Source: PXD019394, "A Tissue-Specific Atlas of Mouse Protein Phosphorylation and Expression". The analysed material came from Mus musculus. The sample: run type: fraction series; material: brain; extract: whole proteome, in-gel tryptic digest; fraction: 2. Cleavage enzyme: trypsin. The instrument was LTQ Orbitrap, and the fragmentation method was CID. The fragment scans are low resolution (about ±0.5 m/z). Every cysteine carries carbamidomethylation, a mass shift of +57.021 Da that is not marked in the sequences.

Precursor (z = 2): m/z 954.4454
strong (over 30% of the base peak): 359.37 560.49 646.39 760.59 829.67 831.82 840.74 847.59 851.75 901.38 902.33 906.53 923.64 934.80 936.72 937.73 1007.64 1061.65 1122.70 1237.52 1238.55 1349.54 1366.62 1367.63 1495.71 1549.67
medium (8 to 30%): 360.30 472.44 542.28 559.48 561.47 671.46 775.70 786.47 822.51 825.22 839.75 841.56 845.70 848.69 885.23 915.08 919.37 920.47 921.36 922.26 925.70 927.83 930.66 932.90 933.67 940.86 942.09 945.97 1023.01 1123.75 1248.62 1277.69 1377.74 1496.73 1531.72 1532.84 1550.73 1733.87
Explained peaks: {"y3": 359.37, "y4": 472.44, "y5": 559.48, "y6": 646.39, "y7": 760.59, "y8": 847.59, "y9": 1007.64, "y10": 1122.70, "y11": 1237.52, "y12": 1366.62, "y13": 1495.71, "y15 2+": 840.74, "b5": 542.28, "b6": 671.46, "b7": 786.47, "b8": 901.38, "b9": 1061.65, "b12": 1349.54, "b14": 1549.67, "b16": 1733.87, "b14-H2O": 1531.72, "y8 iso1": 848.69, "y10 iso1": 1123.75, "y11 iso1": 1238.55, "y12 iso1": 1367.63, "y13 iso1": 1496.73, "b14-H2O iso1": 1532.84, "b14 iso1": 1550.73}
Sequence: VELAEEDDCSNSSLALR - 90%
Formula: C76H126N22O33S; Mass error: +9.6 ppm; Share of listed intensity explained: 49%; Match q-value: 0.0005; Species: Mus musculus; Measured neutral mass: 1906.876 Da; Residues whose order the peaks leave open: V1-E2, L3-A4, A15-L16